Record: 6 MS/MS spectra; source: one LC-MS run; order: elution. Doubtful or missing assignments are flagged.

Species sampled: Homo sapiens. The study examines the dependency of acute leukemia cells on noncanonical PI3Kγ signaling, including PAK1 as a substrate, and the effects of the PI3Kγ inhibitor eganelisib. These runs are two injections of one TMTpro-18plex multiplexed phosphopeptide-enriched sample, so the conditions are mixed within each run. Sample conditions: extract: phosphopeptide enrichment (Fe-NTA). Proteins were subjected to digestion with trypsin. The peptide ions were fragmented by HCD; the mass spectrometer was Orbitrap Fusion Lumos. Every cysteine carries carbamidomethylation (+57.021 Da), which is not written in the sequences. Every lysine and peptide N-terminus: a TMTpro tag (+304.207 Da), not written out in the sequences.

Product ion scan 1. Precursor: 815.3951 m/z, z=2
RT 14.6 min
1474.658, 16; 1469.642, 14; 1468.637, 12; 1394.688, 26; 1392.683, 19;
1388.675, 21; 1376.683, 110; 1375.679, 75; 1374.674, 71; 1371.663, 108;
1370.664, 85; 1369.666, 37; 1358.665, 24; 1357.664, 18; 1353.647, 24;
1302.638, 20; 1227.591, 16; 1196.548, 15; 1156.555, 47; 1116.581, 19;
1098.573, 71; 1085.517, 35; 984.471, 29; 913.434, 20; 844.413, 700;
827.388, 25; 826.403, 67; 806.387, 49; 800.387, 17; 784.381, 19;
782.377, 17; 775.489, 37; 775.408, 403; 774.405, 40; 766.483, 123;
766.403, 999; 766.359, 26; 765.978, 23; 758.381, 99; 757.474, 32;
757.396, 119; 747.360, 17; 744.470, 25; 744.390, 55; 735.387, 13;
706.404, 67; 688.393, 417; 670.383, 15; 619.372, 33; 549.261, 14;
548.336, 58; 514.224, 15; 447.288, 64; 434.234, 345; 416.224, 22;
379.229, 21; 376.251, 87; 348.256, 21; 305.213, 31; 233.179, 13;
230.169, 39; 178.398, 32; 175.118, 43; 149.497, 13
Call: AATAS[+79.9663]PPTDGTTR - secure
Formula: C58[13C]7H110N17[15N]2O27P
Explained intensity: 62%
From protein: Microtubule-associated protein 1A (MAP1A, P78559)
Matched peaks: 766.403 -> precursor-98^2; 844.413 -> y(8); 688.393 -> b(5)-98; 434.234 -> y(4); 376.251 -> b(1); 1098.573 -> b(9)-98; 826.403 -> y(8)-18; 447.288 -> b(2); 548.336 -> b(3); 806.387 -> precursor-18^2; 1156.555 -> y(12)-98; 175.118 -> y(1); 1085.517 -> y(11)-98; 619.372 -> b(4); 305.213 -> tag ion; 984.471 -> y(10)-98; 827.388 -> y(8)-17; 416.224 -> y(4)-18; 348.256 -> a(1); 913.434 -> y(9)-98; 747.360 -> y(7); 1196.548 -> b(9); 549.261 -> y(5)

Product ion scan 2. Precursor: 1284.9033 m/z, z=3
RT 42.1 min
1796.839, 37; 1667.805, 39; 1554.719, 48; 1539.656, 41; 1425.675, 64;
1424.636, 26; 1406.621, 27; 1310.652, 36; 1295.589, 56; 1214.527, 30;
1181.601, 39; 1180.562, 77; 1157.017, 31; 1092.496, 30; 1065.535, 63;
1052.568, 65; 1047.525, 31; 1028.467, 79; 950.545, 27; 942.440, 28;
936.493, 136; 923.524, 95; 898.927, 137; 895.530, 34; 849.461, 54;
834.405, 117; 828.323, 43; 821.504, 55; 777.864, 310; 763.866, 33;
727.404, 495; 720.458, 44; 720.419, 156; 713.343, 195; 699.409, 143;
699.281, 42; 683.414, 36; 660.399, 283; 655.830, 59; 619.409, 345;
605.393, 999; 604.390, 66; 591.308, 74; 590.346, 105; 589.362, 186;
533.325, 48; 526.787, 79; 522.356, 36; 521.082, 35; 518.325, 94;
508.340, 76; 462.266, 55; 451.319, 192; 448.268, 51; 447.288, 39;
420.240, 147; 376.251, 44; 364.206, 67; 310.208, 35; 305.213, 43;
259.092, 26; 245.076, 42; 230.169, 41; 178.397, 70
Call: DLGHPVEEEDELESGDQEDEDDESEDPGK with an M+1 precursor - secure
Formula: C145[13C]14H241N35[15N]4O71
Explained intensity: 75%
From protein: General vesicular transport factor p115 (USO1, O60763)
Matched peaks: 605.393 -> y(3); 727.404 -> b(4); 777.864 -> b(11)^2; 713.343 -> b(10)^2; 451.319 -> y(1); 720.419 -> y(4); 420.240 -> b(1); 699.409 -> a(4); 898.927 -> b(13)^2; 936.493 -> y(6); 834.405 -> b(12)^2; 590.346 -> b(3); 923.524 -> b(6); 526.787 -> b(7)^2; 1028.467 -> b(16)^2; 1180.562 -> y(8); 508.340 -> y(2); 591.308 -> b(8)^2; 364.206 -> b(4)^2; 1052.568 -> b(7); 1425.675 -> b(10); 1065.535 -> y(7); 655.830 -> b(9)^2; 1295.589 -> y(9); 462.266 -> b(6)^2; 849.461 -> y(5); 533.325 -> b(2); 1554.719 -> b(11); 305.213 -> tag ion; 699.281 -> int PVEEED; 245.076 -> int ED; 1539.656 -> y(11); 1181.601 -> b(8); 1667.805 -> b(12); 1796.839 -> b(13); 1310.652 -> b(9); 895.530 -> a(6); 1157.017 -> b(18)^2; 1047.525 -> y(7)-18; 1092.496 -> b(17)^2; 1214.527 -> b(19)^2; 942.440 -> b(14)^2; 1406.621 -> y(10)-18; 259.092 -> int EE; 1424.636 -> y(10)

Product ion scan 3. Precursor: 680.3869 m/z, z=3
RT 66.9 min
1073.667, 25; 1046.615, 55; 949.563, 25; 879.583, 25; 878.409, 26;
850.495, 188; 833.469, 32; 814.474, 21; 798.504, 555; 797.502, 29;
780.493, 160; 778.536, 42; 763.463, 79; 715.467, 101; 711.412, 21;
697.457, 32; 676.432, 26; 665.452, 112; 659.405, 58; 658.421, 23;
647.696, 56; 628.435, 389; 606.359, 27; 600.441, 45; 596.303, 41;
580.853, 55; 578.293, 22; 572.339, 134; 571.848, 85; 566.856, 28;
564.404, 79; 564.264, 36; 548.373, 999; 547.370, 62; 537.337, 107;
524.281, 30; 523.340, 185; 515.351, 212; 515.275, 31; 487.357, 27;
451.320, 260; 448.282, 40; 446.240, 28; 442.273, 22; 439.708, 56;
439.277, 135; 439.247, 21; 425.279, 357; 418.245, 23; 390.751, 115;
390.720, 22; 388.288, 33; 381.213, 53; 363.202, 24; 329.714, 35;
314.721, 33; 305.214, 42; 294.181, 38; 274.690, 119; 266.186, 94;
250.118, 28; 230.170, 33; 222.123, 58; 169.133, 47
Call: PLIST[+79.9663]PPVSSQPK - secure
Formula: C77[13C]14H154N17[15N]4O28P
Explained intensity: 59%
From protein: WW domain-containing adapter protein with coiled-coil (WAC, Q9BTA9)
Matched peaks: 548.373 -> y(2); 798.504 -> b(5)-98; 628.435 -> b(3); 451.320 -> y(1); 515.351 -> b(2); 850.495 -> y(5); 572.339 -> y(8)^2; 274.690 -> y(2)^2; 715.467 -> b(4); 763.463 -> y(4); 659.405 -> y(3)-17; 1046.615 -> y(7); 381.213 -> int PPVS; 600.441 -> a(3); 305.214 -> tag ion; 596.303 -> int PPVSSQ; 294.181 -> int PPV; 833.469 -> y(5)-17; 697.457 -> b(4)-18; 487.357 -> a(2); 676.432 -> y(3); 949.563 -> y(6); 658.421 -> y(3)-18

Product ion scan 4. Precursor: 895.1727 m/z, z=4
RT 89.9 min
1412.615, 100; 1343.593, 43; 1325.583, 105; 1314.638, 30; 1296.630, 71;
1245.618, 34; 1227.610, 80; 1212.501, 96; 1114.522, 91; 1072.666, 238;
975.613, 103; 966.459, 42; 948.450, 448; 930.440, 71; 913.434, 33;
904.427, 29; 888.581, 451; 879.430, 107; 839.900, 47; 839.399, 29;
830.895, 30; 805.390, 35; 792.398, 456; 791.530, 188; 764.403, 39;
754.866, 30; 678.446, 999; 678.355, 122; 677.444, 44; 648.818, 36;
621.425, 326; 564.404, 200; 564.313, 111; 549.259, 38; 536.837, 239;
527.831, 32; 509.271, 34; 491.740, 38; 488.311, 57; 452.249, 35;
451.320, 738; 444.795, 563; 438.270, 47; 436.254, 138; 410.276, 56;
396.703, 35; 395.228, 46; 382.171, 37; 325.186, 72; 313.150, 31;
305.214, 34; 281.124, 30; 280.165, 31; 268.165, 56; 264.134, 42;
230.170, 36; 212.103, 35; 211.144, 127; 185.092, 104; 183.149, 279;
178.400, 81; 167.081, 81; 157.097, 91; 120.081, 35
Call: MQNNSS[+79.9663]PSIS[+79.9663]PNTSFTSDGSPSPLGGIK with an M+2 precursor - uncertain; or MQNNSSPS[+79.9663]IS[+79.9663]PNTSFTSDGSPSPLGGIK with an M+2 precursor - outside chance; or MQNNSS[+79.9663]PSISPNTSFTSDGS[+79.9663]PSPLGGIK with an M+2 precursor - outside chance; or MQNNSS[+79.9663]PSISPNTS[+79.9663]FTSDGSPSPLGGIK with an M+2 precursor - outside chance
Matched peaks for the leading candidate: 678.446 -> y(4); 451.320 -> y(1); 444.795 -> y(6)^2; 792.398 -> b(4); 888.581 -> y(6); 948.450 -> b(6)-98; 621.425 -> y(3); 183.149 -> int PL-28; 536.837 -> y(8)^2; 1072.666 -> y(8); 564.404 -> y(2); 791.530 -> y(5); 436.254 -> b(1); 211.144 -> int PL; 678.355 -> b(3); 564.313 -> b(2); 879.430 -> b(5); 1325.583 -> b(9)-18; 185.092 -> int PS; 975.613 -> y(7); 1412.615 -> b(10)-98; 1212.501 -> b(8)-18; 157.097 -> int PS-28; 167.081 -> int PS-18; 325.186 -> int PLGG; 488.311 -> y(7)^2; 268.165 -> int PLG; 438.270 -> int PLGGI; 395.228 -> int PSPL; 1343.593 -> b(9); 764.403 -> a(4); 212.103 -> int PN; 452.249 -> int PSPLG; 120.081 -> imm F; 509.271 -> int PSPLGG; 1245.618 -> b(9)-98; 305.214 -> tag ion; 527.831 -> y(8)-18^2; 313.150 -> int PNT

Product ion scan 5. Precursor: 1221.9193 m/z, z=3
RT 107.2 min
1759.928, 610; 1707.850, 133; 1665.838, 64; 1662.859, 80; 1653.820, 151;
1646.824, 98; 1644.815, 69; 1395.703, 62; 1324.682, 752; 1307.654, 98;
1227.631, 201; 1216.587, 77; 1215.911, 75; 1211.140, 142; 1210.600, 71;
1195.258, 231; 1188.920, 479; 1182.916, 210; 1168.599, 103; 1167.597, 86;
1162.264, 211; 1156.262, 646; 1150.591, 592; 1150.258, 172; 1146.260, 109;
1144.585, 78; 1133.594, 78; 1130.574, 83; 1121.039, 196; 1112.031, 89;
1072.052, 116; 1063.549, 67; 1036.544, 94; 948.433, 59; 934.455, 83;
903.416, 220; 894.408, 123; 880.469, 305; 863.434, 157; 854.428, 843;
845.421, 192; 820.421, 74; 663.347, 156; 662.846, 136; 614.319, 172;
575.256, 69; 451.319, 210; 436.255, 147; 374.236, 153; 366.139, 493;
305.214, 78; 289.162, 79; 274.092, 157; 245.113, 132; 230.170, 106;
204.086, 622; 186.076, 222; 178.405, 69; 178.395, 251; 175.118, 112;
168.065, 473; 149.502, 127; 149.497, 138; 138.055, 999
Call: S[+79.9663]LTEISTDFDRSS[+79.9663]PPLQPPPVNSLTTENR with an M+1 precursor - favoured; or S[+79.9663]LTEISTDFDRS[+79.9663]SPPLQPPPVNSLTTENR with an M+1 precursor - outside chance
From protein: Ubiquitin carboxyl-terminal hydrolase CYLD (CYLD, Q9NQC7)
Matched peaks for the leading candidate: 1324.682 -> y(12); 1759.928 -> y(16); 1188.920 -> precursor-98^3; 880.469 -> y(16)^2; 903.416 -> b(13)-98^2; 1227.631 -> y(11); 1121.039 -> b(17)-98^2; 614.319 -> y(11)^2; 663.347 -> y(12)^2+i; 436.255 -> int PPLQ; 662.846 -> y(12)^2; 175.118 -> y(1); 1307.654 -> y(12)-17; 1036.544 -> y(19)-98^2; 1167.597 -> y(21)-98^2; 934.455 -> y(8); 1130.574 -> y(10); 289.162 -> y(2); 305.214 -> tag ion; 1133.594 -> b(8)-98; 1216.587 -> y(21)^2; 1215.911 -> precursor-17^3; 820.421 -> y(7); 1210.600 -> y(11)-17; 1395.703 -> b(10)-98

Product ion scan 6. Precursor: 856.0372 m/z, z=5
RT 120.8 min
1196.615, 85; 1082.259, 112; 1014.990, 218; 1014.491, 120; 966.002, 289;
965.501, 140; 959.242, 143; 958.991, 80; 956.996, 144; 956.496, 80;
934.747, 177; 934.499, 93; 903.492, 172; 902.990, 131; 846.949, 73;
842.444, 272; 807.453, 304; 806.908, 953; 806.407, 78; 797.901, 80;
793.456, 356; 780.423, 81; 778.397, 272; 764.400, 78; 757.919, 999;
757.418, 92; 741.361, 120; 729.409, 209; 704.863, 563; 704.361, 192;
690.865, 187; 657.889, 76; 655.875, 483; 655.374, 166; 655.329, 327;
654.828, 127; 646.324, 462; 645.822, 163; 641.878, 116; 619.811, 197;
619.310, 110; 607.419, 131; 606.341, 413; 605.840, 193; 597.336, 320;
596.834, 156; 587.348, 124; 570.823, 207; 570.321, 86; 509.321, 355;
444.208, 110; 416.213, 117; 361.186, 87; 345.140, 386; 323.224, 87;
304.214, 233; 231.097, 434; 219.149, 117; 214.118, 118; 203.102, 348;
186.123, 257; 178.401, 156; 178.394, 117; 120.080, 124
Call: no peptide assigned